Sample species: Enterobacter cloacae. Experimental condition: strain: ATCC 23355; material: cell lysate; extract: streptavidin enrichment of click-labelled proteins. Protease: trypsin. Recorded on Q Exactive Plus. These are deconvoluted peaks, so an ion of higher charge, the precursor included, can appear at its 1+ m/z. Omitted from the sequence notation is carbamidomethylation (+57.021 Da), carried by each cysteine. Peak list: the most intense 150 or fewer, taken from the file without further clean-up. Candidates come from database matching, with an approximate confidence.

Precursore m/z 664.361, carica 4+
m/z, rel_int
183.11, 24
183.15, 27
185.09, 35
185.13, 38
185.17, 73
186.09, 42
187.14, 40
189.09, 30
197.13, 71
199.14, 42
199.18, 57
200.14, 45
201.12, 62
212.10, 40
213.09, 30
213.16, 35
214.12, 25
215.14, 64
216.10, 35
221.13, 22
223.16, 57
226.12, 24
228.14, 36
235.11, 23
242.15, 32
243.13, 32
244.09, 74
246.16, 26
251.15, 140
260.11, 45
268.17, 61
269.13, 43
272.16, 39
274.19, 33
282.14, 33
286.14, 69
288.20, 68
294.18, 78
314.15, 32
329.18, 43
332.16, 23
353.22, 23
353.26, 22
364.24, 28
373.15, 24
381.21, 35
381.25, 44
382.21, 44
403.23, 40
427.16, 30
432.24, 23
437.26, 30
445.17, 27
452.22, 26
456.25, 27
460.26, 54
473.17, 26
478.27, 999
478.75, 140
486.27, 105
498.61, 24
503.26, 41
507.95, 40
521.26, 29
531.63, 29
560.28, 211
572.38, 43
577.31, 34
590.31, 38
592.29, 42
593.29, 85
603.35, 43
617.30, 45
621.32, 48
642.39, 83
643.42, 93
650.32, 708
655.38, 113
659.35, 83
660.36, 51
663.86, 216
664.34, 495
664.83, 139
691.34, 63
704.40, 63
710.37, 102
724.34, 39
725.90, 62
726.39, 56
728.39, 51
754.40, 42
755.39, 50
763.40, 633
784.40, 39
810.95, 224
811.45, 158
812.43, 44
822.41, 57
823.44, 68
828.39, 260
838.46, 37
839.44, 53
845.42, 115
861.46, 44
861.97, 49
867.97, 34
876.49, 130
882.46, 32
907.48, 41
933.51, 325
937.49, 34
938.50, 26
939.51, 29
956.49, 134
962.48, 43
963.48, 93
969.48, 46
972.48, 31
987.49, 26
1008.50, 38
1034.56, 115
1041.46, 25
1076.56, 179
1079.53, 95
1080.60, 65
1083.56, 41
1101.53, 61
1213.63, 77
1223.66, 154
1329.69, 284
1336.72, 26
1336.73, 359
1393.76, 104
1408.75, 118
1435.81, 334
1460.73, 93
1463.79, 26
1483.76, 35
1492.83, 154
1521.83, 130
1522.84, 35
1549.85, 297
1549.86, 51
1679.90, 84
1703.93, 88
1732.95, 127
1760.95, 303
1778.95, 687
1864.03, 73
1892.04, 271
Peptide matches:
1) RFQMAGHKPVALVGGATGLIGDPSFK (0.99)
Mods: none; Elemental formula: C120H192N34O32S; Calculated monoisotopic mass: 2653.4163 Da; Share of listed intensity explained: 55%; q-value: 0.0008; Protein match: Tyrosine--tRNA ligase (tyrS, A0AB37VG51); Residues: 60-85; Organism: Enterobacter cloacae; Precursor neutral mass: 2653.415 Da; Order not shown by the fragments: R1-Q3, A5-G6, P9-A11, F25-K26
Peak annotations:
PS internal 185.09
AL internal 185.13
LV-CO internal 185.17
GGA internal 186.09
PV internal 197.13
DP internal 213.09
LV internal 213.16
VGG internal 214.12
SF internal 235.11
QM internal 260.11
PVA internal 268.17
TGL internal 272.16
b4++ 282.14
y2 294.18
PSF-H2O internal 314.15
PSF internal 332.16
y3 381.21
PVAL internal 381.25
y7++ 382.21
b3 432.24
y4-H2O 460.26
y4 478.27
b8++ 478.75
y5 593.29
y6 650.32
y20+++ 655.38
b12-NH3++ 660.36
b6 691.34
y7 763.40
b16++ 810.95
b16++ M+1 811.45
b7 828.39
b17++ 861.46
b17++ M+1 861.97
y8 876.49
y9 933.51
b8 956.49
y10 1034.56
b11 1223.66
b12 1336.73
b13 1435.81
b14 1492.83
b15 1549.85
b17-H2O 1703.93
b18-H2O 1760.95
b18 1778.95
a19 1864.03
b19 1892.04